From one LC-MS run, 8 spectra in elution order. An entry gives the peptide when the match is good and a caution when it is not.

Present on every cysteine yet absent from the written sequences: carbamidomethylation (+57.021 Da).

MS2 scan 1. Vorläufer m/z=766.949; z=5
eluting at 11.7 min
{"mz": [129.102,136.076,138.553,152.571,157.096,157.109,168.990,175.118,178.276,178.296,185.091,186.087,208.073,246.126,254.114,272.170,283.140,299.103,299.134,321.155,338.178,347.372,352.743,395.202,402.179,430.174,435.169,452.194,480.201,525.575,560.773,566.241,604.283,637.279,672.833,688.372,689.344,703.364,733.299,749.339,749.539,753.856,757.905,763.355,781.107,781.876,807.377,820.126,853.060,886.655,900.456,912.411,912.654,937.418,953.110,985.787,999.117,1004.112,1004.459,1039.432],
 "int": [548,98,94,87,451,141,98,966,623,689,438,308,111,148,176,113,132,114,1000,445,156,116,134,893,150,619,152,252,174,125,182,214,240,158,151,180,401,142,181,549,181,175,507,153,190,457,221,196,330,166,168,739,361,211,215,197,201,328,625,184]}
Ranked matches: {"SPSEGPHQGPGQDHEREEQGQGQGLSPERVEDYGR isolated at M+1": "85%"}
Explained intensity: 34%
Bonds covered: 10 of 34
Protein match: Protamine-2 (Prm2, P07978)
Organism: Mus musculus
Observed mass: 3829.709 Da (M+1 peak)
Residues the ladder does not order: S3-Q8, G9-R16, E17-Q21, G22-Q23, G24-L25, P27-D32, Y33-G34
Interpreted peaks: y1 +R at 175.118, y3 +YG at 395.202, y9++ at 560.773, y10++ +S at 604.283, y12++ +GL at 689.344, y14++ +GQ at 781.876, y27+++ at 1004.112, y34^5 at 749.339, b2 +SP at 185.091, b16+++ at 566.241, y1-H2O at 157.109, b3-H2O at 254.114, a2 at 157.096, prec-NH3^5 at 763.355, internal-QGP at 283.140, immonium Y at 136.076, y34^5 13C at 749.539

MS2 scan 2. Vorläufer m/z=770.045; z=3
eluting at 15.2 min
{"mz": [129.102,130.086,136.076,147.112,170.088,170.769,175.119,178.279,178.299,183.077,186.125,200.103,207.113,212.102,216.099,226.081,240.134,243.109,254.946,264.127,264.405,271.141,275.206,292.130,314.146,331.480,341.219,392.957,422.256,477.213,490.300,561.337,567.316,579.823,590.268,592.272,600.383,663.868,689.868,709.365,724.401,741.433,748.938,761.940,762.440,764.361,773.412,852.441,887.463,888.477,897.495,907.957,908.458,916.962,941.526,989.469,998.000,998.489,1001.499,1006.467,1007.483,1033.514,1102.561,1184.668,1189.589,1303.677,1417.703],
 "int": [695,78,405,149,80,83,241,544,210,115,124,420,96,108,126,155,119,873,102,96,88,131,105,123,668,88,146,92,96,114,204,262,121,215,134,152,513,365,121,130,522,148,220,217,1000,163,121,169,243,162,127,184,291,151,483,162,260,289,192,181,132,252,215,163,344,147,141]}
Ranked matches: {"[Carbamyl]-AQAYQTGKDISTNYYASQKK": "80%"}
Observed mass: 2307.113 Da
Interpreted peaks: y1 +K at 147.112, y2 +K at 275.206, y4 +SQ at 490.300, y5 +A at 561.337, y6 +Y at 724.401, y7 +Y at 887.463, y8 +N at 1001.499, y9 +T at 1102.561, y10 +S at 1189.589, y12 +DI at 1417.703, y12++ at 709.365, y13++ +K at 773.412, y15++ +TG at 852.441, y17++ +YQ at 998.000, y18++ +A at 1033.514, b2 +[Carbamyl]-AQ at 243.109, b3 +A at 314.146, b4 +Y at 477.213, b9 at 1006.467, y1-H2O at 129.102, y1-NH3 at 130.086, y16-NH3++ at 907.957, y17-NH3++ at 989.469, b2-NH3 at 226.081, prec-NH3+++ at 764.361, internal-GK at 186.125, internal-QA at 200.103, internal-TN at 216.099, internal-YQ at 292.130, immonium Y at 136.076, y16-NH3++ 13C at 908.458

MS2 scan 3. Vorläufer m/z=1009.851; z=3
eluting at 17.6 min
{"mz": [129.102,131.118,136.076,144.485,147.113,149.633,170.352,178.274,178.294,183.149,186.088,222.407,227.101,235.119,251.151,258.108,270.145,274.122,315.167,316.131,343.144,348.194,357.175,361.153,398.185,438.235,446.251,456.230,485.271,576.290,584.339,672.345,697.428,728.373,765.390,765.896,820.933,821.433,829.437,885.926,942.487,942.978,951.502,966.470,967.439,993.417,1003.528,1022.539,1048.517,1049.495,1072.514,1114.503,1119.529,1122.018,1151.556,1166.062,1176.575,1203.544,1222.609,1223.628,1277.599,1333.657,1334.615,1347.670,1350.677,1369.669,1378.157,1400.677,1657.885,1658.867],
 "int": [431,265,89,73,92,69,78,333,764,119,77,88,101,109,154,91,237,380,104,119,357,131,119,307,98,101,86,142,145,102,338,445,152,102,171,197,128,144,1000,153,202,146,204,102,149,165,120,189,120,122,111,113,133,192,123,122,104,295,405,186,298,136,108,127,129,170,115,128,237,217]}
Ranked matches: {"KVDAAVLTDETPEPPLQAEAPDRHLEGK isolated at M+1": "90%"}
Explained intensity: 40%
Bonds covered: 12 of 27
Protein match: RING finger protein 17 (Rnf17, Q99MV7)
Organism: Mus musculus
Observed mass: 3026.531 Da (M+1 peak)
Residues the ladder does not order: K1-A5, T8-T11, P12-E13, P14-L16, P21-L25, E26-G27
Interpreted peaks: y1 +K at 147.113, y8 at 951.502, y9 +A at 1022.539, y10++ +E at 576.290, y11 +A at 1222.609, y12 +Q at 1350.677, y15 +PPL at 1657.885, y15++ at 829.437, y17++ +PE at 942.487, b5 at 485.271, b6 +V at 584.339, b7 +L at 697.428, b13 at 1369.669, b25++ at 1347.670, y1-H2O at 129.102, y3-H2O at 315.167, y12-NH3 at 1333.657, y15-NH3++ at 820.933, y19-H2O++ at 1048.517, b12-NH3 at 1223.628, b16-H2O at 1658.867, prec-H2O+++ at 1003.528, internal-DAA at 258.108, internal-VDAA at 357.175, y15-NH3++ 13C at 821.433

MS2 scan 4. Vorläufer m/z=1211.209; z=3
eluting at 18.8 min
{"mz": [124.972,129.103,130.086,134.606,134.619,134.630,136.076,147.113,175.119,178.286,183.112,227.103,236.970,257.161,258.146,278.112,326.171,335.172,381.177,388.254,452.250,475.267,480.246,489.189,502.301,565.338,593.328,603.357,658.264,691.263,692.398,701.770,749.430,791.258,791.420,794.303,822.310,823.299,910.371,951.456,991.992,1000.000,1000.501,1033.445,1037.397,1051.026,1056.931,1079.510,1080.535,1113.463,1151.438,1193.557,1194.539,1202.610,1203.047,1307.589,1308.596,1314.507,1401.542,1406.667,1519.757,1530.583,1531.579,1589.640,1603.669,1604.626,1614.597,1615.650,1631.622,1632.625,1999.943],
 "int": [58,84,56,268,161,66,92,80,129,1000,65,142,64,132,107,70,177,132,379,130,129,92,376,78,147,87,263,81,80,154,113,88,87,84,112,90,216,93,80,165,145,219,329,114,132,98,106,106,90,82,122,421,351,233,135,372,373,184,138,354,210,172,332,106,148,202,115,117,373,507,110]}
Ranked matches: {"CGRDAMMSQNYSETPGPEVIVNNQCSTTNLQK isolated at M+2": "99%"}
Explained intensity: 58%
Bonds covered: 20 of 31
Protein match: A-kinase anchor protein 4 (Akap4, Q60662)
Organism: Mus musculus
Observed mass: 3630.605 Da (M+2 peak)
Residues the ladder does not order: C1-D4, A5-M6, S8-Q9, P15-V19, S26-T27, L30-Q31
Interpreted peaks: y1 +K at 147.113, y3 +LQ at 388.254, y4 +N at 502.301, y5 +T at 603.357, y7 +ST at 791.420, y8 +C at 951.456, y9 +Q at 1079.510, y10 +N at 1193.557, y11 +N at 1307.589, y12 +V at 1406.667, y13 +I at 1519.757, y18++ at 1000.000, b4 at 489.189, b6 +AM at 691.263, b7 +M at 822.310, b9 +SQ at 1037.397, b10 +N at 1151.438, b11 +Y at 1314.507, b12 +S at 1401.542, b13 +E at 1530.583, b14 +T at 1631.622, y1-H2O at 129.103, y1-NH3 at 130.086, y2-H2O at 257.161, y2-NH3 at 258.146, b14-NH3 at 1614.597, internal-PEV at 326.171, internal-PGPE at 381.177, internal-PGPEV at 480.246, internal-PGPEVI at 593.328, immonium Y at 136.076, y18++ 13C at 1000.501, y11 13C at 1308.596, b13 13C at 1531.579, b14 13C at 1632.625

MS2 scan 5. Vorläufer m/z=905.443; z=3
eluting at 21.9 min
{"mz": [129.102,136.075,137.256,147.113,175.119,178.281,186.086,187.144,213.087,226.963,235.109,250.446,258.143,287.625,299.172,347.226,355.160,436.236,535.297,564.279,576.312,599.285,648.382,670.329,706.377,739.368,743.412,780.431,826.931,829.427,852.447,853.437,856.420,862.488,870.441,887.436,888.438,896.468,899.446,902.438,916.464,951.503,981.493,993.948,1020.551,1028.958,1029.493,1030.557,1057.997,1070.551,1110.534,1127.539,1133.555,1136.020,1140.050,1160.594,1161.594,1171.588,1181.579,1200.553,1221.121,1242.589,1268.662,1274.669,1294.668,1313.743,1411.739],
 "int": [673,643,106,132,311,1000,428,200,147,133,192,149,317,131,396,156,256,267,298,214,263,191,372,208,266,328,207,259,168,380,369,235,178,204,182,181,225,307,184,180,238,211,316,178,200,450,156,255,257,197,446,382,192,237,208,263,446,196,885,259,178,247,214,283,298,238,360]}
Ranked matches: {"VAQHYASLQEYEIAEELYTKGDR isolated at M+1": "99%"}
Explained intensity: 34%
Bonds covered: 14 of 22
Protein match: Intraflagellar transport protein 172 homolog (Ift172, Q6VH22)
Organism: Mus musculus
Observed mass: 2713.307 Da (M+1 peak)
Residues the ladder does not order: V1-Q3, S7-L8, Q9-E10, Y11-E12, T19-D22
Interpreted peaks: y1 +R at 175.119, y5 at 576.312, y6 +Y at 739.368, y7 +L at 852.447, y8 +E at 981.493, y9 +E at 1110.534, y10 +A at 1181.579, y11 +I at 1294.668, y18++ at 1057.997, b3 +VAQ at 299.172, b4 +H at 436.236, b5 +Y at 599.285, b6 +A at 670.329, b8 +SL at 870.441, b10 +QE at 1127.539, b10++ at 564.279, b8-NH3 at 853.437, prec-NH3+++ at 899.446, immonium Y at 136.075

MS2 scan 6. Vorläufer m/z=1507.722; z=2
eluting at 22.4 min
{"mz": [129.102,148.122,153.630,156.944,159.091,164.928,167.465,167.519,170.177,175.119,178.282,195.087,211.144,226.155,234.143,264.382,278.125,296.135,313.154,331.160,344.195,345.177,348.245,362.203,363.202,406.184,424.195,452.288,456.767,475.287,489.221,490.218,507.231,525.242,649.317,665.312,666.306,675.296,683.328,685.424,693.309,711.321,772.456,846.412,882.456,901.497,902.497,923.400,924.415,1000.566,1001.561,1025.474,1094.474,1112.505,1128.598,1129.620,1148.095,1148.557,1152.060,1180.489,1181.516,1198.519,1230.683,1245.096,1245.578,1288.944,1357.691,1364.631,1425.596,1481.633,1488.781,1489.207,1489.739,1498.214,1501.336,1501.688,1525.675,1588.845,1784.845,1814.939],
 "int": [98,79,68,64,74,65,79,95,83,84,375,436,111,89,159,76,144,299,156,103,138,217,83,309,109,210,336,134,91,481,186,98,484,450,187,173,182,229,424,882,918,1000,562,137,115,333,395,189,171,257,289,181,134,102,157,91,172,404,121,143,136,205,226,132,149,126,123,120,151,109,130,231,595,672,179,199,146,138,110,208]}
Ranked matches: {"GHTQTWPDTSSPEVMQTQ[Deamidated]VESPLLQSK isolated at M+2": "80%", "GHTQTWPDTSSPEVMQ[Deamidated]TQVESPLLQSK isolated at M+2": "10%"}
Protein match: Serine/arginine repetitive matrix protein 2 (Srrm2, Q8BTI8)
Organism: Mus musculus
Observed mass: 3013.429 Da (M+2 peak)
Interpreted peaks, taking the likeliest candidate: y2 +SK at 234.143, y3 +Q at 362.203, y4 +L at 475.287, y6 +PL at 685.424, y7 +S at 772.456, y8 +E at 901.497, y9 +V at 1000.566, y10 +Q[Deamidated] at 1129.620, y13 +MQT at 1489.739, y16 +PEV at 1814.939, b2 +GH at 195.087, b3 +T at 296.135, b4 +Q at 424.195, b5 +T at 525.242, b6 +W at 711.321, b8 +PD at 923.400, b11 +TSS at 1198.519, y1-H2O at 129.102, y3-H2O at 344.195, y3-NH3 at 345.177, b3-H2O at 278.125, b4-H2O at 406.184, b5-H2O at 507.231, b6-H2O at 693.309, b11-H2O at 1180.489, a6 at 683.328, prec-NH3++ at 1498.214, internal-PL at 211.144, internal-TQT at 331.160, internal-PLLQ at 452.288, immonium W at 159.091, y8 13C at 902.497, y9 13C at 1001.561

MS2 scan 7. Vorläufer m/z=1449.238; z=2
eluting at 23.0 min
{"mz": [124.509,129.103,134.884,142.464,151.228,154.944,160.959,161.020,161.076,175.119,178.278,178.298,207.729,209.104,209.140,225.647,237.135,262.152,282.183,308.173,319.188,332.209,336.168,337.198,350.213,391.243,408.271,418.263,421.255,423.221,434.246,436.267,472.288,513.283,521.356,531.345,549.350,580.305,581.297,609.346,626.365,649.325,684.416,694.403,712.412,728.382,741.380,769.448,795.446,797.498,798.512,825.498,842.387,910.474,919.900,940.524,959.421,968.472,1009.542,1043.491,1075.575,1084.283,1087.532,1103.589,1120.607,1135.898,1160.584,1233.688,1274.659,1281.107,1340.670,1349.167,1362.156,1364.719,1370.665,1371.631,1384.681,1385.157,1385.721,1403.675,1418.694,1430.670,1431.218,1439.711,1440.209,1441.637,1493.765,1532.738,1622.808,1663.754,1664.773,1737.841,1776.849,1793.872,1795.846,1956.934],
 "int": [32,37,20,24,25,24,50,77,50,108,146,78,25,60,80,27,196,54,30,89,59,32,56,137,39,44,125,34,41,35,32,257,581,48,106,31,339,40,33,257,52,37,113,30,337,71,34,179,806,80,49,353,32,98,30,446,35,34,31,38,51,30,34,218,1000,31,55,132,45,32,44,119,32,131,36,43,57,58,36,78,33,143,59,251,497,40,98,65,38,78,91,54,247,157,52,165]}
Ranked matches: {"KAHVLYIDYGNEEMIPIDSVHPLSR isolated at M+1": "99%"}
Explained intensity: 75%
Bonds covered: 20 of 24
Protein match: Tudor domain-containing protein 1 (Tdrd1, Q99MV1)
Organism: Mus musculus
Observed mass: 2896.461 Da (M+1 peak)
Residues the ladder does not order: G10-N11, P16-I17, S19-V20, P22-L23
Interpreted peaks: y1 +R at 175.119, y2 +S at 262.152, y4 +PL at 472.288, y5 +H at 609.346, y7 +SV at 795.446, y8 +D at 910.474, y10 +PI at 1120.607, y11 +I at 1233.688, y12 +M at 1364.719, y13 +E at 1493.765, y14 +E at 1622.808, y16 +GN at 1793.872, y17 +Y at 1956.934, y23++ at 1349.167, y24++ +A at 1384.681, b3 +KAH at 337.198, b4 +V at 436.267, b5 +L at 549.350, b6 +Y at 712.412, b7 +I at 825.498, b8 +D at 940.524, b9 +Y at 1103.589, b11 +GN at 1274.659, b13 +EE at 1532.738, b15 +MI at 1776.849, y23-NH3++ at 1340.670, b3-H2O at 319.188, b5-H2O at 531.345, b6-H2O at 694.403, a4 at 408.271, a5 at 521.356, a6 at 684.416, a7 at 797.498, prec-H2O++ at 1439.711, prec-NH3++ at 1440.209, internal-AH at 209.104, internal-HV-CO at 209.140, internal-HV at 237.135, internal-AHV at 308.173, internal-AHVL at 421.255, internal-HVLY at 513.283, internal-PIDSVH at 649.325

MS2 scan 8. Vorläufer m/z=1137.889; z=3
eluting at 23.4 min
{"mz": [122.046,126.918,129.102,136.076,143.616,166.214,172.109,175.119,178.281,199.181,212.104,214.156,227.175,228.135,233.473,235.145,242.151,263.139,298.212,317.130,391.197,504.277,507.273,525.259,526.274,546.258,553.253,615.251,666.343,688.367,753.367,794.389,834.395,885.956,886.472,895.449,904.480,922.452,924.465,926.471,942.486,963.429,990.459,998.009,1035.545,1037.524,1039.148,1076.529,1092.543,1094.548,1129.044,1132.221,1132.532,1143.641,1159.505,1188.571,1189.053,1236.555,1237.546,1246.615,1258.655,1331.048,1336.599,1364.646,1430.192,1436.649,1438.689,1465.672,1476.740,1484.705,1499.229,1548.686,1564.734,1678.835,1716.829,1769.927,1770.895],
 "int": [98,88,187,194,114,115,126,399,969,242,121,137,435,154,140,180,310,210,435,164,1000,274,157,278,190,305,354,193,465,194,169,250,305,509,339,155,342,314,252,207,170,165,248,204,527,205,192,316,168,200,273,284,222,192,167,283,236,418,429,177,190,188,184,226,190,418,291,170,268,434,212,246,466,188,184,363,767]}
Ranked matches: {"GMQVHIQQIGPGMVQ[Deamidated]QIQTVCIECKGQGER isolated at M+1": "40%", "GMQVHIQQIGPGMVQQ[Deamidated]IQTVCIECKGQGER isolated at M+1": "25%", "GMQVHIQQIGPGMVQQIQTVCIECKGQGER isolated at M+2": "15%", "GMQVHIQQIGPGMVQQIQ[Deamidated]TVCIECKGQGER isolated at M+1": "5%"}
The extra dalton could be deamidation or an isotope peak.
Protein match: DnaJ homolog subfamily A member 4 (Dnaja4, Q9JMC3)
Organism: Mus musculus
Observed mass: 3410.645 Da (M+1 peak)
Interpreted peaks, taking the likeliest candidate: y1 +R at 175.119, y5 at 546.258, y7 +CK at 834.395, y8 +E at 963.429, y9 +I at 1076.529, y10 +C at 1236.555, y12 +TV at 1436.649, y13 +Q at 1564.734, y21++ at 1188.571, b3 +GMQ at 317.130, b5 +VH at 553.253, b6 +I at 666.343, b7 +Q at 794.389, b8 +Q at 922.452, b9 +I at 1035.545, b10 +G at 1092.543, b12 +PG at 1246.615, b14 +MV at 1476.740, y24-NH3++ at 1364.646, b16-NH3 at 1716.829, a5 at 525.259, internal-GPG at 212.104

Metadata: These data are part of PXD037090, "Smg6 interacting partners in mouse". Derived from Mus musculus. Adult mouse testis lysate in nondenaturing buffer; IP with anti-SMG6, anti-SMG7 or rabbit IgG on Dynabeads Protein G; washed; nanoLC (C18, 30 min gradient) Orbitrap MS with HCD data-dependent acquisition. Recorded for this sample: material: chromatoid body from testis; genotype: control (Smg6 floxed, Ngn3-Cre negative); extract: DDX4 immunoprecipitation (chromatoid body isolation). The peptides come from proteins digested with trypsin. Run on LTQ Orbitrap Elite, fragmented with HCD.